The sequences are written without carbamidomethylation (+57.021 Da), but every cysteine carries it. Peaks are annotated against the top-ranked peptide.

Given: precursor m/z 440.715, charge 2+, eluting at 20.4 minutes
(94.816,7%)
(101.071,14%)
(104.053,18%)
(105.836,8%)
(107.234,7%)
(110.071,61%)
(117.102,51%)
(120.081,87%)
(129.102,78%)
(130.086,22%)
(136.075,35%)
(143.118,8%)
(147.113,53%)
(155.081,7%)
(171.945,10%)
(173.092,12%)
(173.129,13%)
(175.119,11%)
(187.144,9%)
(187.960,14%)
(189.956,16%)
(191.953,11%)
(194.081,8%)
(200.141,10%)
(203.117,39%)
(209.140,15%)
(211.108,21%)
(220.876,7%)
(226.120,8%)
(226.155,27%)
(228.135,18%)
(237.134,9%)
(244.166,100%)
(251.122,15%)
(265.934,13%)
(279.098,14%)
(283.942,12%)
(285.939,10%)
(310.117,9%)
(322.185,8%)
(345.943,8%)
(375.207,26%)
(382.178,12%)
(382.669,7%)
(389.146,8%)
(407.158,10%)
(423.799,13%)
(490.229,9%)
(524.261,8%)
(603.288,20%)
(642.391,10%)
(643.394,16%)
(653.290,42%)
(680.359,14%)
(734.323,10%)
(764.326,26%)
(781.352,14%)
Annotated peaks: {"y1 +K": 147.113, "y2 +P": 244.166, "y3 +M": 375.207, "y4 +D": 490.229, "y5 +Y": 653.290, "y6 +Q": 781.352, "b2 +VQ": 228.135, "b6": 734.323, "y1-H2O": 129.102, "y1-NH3": 130.086, "y2-H2O": 226.155, "y6-NH3": 764.326, "y6-H2O++": 382.178, "y6-NH3++": 382.669, "b2-NH3": 211.108, "a2": 200.141, "int. QYD": 407.158, "immonium Q": 101.071, "immonium M": 104.053, "immonium Y": 136.075}
What it could be:
1) VQYDMPK - 99%
Modified residues: none
Formula: C39H61N9O12S
Intensity explained: 48%
Bond coverage: 6 of 6

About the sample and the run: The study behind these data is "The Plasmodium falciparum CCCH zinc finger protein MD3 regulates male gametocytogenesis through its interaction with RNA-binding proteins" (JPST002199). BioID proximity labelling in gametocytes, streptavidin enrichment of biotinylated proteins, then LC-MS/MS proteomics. The sample: organism: Plasmodium falciparum. Digested with trypsin. Fragmentation was carried out by HCD.